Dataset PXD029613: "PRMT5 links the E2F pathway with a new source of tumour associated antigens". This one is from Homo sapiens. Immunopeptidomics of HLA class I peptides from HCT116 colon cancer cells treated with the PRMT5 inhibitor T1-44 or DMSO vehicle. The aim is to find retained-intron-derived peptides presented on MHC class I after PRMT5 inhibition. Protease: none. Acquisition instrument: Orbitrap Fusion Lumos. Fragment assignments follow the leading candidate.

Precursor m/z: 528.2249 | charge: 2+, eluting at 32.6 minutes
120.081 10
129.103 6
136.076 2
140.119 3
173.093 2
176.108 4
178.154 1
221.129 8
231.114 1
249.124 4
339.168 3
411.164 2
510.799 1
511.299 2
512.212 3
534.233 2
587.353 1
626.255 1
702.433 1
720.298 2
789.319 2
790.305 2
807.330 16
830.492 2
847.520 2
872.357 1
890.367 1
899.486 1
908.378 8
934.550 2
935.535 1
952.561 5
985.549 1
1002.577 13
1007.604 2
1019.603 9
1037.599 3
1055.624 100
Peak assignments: y7 807.330; imm F 120.081; a2 221.129; y8 908.378; b2 249.124; y7-H2O 789.319; y6 720.298; y4 534.233; y7-NH3 790.305; internal SGEH 411.164; imm Y 136.076; b2-H2O 231.114; y8-H2O 890.367
Assignment: FTSGEHTNY
Assignment confidence: 99%
Also possible: none in contention
Mods: none | Chemical formula: C46H62N12O17 | Error: -0.3 ppm | Matched intensity: 25% | Bonds covered: 4 of 8 | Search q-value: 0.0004 | Protein: Insulin-degrading enzyme (IDE, P14735) | Protein positions: 141-149 | Organism: Homo sapiens | Residues whose order the peaks leave open: G4-E5, H6-Y9